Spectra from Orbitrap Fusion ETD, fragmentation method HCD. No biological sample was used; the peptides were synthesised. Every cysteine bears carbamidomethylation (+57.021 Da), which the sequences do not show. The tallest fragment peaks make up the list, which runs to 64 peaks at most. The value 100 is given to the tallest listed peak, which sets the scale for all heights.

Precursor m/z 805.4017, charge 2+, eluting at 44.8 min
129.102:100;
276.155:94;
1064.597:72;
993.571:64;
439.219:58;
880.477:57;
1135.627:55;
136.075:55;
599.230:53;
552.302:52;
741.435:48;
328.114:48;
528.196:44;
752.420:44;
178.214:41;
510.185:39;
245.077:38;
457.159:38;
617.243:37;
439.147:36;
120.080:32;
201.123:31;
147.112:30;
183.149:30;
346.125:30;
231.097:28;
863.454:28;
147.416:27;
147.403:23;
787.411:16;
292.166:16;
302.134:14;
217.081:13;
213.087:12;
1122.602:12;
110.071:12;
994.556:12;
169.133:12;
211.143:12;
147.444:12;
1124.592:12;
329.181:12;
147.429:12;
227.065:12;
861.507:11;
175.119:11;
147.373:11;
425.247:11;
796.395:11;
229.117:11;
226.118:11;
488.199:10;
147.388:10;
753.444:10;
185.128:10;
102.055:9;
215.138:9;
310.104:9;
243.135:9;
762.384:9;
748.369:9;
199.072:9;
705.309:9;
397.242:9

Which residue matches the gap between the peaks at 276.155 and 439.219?
The spacing of 163.064 matches tyrosine (Y), whose residue mass is 163.063.

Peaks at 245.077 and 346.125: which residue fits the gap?
gap=101.048; residue=threonine (T); residue mass=101.048

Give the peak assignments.
- y2, 276.155
- y3, 439.219
- y4, 552.302
- y6, 752.420
- y7, 880.477
- y8, 993.571
- y9, 1064.597
- y10, 1135.627
- b2, 245.077
- b3, 346.125
- b6, 617.243
- y7-NH3, 863.454
- b2-H2O, 227.065
- b3-H2O, 328.114
- b4-H2O, 457.159
- b5-H2O, 528.196
- b6-H2O, 599.230
- a1, 102.055
- a2, 217.081
- precursor-H2O++, 796.395
- internal AI, 185.128
- internal SI, 201.123
- internal TE-H2O, 213.087
- internal TE, 231.097
- internal YK, 292.166
- internal TEA, 302.134
- internal IQS, 329.181
- imm Y, 136.075

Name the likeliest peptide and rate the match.
EDTEAAIQSILYKE
Conf.: 0.99

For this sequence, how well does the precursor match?
m/z (calc) = 805.4014; error = +0.4 ppm.

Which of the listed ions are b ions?
b2, b3 and b6.

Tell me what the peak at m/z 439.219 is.
For m/z 439.219, the assignment is y3: the last 3 residues (YKE), charge 1+.

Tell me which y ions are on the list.
y2, y3, y4, y6, y7, y8, y9 and y10.